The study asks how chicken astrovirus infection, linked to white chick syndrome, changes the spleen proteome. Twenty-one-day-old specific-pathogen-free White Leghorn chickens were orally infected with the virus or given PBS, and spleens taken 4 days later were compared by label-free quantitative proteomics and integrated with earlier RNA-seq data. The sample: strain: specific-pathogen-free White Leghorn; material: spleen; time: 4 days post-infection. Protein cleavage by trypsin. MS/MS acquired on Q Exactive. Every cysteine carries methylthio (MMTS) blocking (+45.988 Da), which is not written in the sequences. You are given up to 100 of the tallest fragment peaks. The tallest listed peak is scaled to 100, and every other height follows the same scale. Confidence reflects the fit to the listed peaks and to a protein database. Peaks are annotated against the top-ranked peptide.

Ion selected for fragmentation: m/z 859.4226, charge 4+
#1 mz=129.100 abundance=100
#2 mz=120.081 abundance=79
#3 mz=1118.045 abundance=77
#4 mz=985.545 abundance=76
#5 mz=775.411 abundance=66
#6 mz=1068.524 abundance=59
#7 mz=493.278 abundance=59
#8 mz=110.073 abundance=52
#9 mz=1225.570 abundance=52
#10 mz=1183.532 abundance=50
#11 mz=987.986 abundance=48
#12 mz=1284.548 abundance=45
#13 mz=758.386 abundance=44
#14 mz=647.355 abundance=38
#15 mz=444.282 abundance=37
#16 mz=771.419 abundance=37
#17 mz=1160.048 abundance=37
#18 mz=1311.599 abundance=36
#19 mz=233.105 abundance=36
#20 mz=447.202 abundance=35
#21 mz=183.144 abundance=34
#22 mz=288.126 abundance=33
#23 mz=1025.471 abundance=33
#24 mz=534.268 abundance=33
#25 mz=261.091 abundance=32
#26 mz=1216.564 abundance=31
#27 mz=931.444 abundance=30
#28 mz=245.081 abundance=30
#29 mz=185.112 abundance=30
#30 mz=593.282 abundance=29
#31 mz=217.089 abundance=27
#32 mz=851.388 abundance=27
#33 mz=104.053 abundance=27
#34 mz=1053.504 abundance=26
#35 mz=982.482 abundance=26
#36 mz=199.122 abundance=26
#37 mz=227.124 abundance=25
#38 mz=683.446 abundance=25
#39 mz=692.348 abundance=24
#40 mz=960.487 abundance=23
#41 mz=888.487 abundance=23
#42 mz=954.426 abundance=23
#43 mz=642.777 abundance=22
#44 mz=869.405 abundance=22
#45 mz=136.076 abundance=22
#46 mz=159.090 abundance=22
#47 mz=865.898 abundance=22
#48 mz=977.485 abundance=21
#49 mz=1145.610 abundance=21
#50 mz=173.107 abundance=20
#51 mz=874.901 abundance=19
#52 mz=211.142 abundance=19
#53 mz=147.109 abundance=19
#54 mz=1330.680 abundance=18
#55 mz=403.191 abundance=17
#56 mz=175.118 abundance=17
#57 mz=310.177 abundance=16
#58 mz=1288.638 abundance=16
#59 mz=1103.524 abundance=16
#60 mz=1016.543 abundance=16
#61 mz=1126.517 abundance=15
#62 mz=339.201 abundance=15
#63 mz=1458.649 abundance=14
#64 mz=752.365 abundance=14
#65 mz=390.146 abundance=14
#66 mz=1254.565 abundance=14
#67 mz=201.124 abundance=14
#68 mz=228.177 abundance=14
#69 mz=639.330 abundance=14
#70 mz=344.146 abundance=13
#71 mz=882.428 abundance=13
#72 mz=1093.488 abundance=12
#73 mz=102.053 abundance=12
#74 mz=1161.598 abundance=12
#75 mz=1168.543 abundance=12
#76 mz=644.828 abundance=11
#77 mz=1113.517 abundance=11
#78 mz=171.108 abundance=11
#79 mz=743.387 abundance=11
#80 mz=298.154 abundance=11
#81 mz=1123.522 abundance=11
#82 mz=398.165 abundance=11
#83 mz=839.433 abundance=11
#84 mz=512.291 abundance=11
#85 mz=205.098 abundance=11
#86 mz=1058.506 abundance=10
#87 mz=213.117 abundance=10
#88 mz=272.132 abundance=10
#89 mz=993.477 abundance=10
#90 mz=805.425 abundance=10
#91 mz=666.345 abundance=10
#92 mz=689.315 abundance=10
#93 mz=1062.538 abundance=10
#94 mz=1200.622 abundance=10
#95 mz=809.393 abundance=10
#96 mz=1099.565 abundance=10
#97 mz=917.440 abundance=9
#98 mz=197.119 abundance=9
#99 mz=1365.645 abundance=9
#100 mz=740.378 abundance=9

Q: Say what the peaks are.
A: 310.177 -> y2 +YK, 534.268 -> y4 +SH, 647.355 -> y5 +I, 775.411 -> y6 +Q, 888.487 -> y7 +L, 985.545 -> y8 +P, 493.278 -> y8 2+, 1200.622 -> y10 +TN, 1161.598 -> y19 2+, 245.081 -> b2 +ED, 344.146 -> b3 +V, 869.405 -> b8, 982.482 -> b9 +L, 1113.517 -> b10 +M, 874.901 -> b15 2+, 931.444 -> b16 2+ +I, 987.986 -> b17 2+ +L, 1053.504 -> b18 2+ +M, 1118.045 -> b19 2+ +E, 1168.543 -> b20 2+ +T, 1225.570 -> b21 2+ +N, 758.386 -> y6-NH3, 851.388 -> b8-H2O, 865.898 -> b15-H2O 2+, 1160.048 -> b20-NH3 2+, 1216.564 -> b21-H2O 2+, 102.053 -> a1, 201.124 -> int IS, 211.142 -> int PL, 339.201 -> int PLQ, 398.165 -> int PGDQ, 104.053 -> immonium M, 110.073 -> immonium H, 120.081 -> immonium F, 136.076 -> immonium Y

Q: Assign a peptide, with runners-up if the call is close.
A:
  EDVKPGDQLMFSYTHILMETNPLQISHYK (confidence 99%)
Apparently also in the isolation window: EMFGAGTACIVCPISK, charge 2, m/z 859.88; its peaks: 261.091 -> b2, 444.282 -> y4, 593.282 -> y5, 692.348 -> y6, 954.426 -> y8, 1025.471 -> y9, 1126.517 -> y10, 1183.532 -> y11, 1254.565 -> y12, 1311.599 -> y13